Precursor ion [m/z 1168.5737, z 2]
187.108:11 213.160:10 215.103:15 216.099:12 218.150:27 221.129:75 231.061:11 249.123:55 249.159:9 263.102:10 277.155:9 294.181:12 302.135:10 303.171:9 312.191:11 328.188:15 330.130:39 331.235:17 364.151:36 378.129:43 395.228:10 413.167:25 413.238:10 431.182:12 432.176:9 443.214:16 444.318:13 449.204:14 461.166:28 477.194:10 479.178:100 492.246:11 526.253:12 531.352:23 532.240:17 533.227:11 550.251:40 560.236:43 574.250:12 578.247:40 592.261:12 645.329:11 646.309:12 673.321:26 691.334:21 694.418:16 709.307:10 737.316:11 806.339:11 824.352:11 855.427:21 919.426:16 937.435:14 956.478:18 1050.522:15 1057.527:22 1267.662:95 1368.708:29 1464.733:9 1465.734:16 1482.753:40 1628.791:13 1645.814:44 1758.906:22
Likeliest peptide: no reliable match
Neutral mass: 2335.133 Da

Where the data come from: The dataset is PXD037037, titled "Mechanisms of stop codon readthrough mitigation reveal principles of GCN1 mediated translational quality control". Organisms in this study: Caenorhabditis elegans and Homo sapiens. The proteins had been digested by trypsin. Mass spectrometer Q Exactive HF, fragmentation HCD.